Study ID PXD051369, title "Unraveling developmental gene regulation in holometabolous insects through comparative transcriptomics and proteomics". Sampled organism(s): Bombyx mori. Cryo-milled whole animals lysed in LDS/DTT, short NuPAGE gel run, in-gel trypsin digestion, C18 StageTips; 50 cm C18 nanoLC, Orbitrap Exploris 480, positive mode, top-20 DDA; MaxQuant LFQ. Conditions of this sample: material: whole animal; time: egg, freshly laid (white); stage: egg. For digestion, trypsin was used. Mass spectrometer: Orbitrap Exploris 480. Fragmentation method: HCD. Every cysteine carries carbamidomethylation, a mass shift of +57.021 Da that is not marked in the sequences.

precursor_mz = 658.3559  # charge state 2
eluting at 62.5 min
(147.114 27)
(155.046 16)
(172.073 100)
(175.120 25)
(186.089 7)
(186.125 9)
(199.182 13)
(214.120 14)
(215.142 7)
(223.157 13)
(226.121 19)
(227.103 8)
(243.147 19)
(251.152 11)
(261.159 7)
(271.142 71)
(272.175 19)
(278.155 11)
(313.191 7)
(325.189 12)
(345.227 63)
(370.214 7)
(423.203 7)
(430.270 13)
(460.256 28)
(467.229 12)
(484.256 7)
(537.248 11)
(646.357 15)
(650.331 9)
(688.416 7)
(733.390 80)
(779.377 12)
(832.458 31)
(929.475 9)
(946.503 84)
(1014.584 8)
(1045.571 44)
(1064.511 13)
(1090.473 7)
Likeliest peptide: GNVVNVSSVN[+0.9840]GIR, almost certain
Molecular formula: C54H94N18O20 | Calculated monoisotopic mass: 1314.6892 Da | Share of listed intensity explained: 73% | Bonds covered: 9 of 12 | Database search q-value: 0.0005 | From protein: Short-chain dehydrogenease/reductase (692844, Q2F652) | Neutral mass: 1314.697 Da
Peaks accounted for:
172.073 → b2
946.503 → y9
733.390 → y7
271.142 → b3
345.227 → y3
1045.571 → y10
832.458 → y8
460.256 → y4
175.120 → y1
243.147 → a3
155.046 → b2-NH3
646.357 → y6
214.120 → int. NV
467.229 → b5-NH3
929.475 → y9-NH3
186.125 → int. NV-CO
370.214 → b4
484.256 → b5
313.191 → int. NVV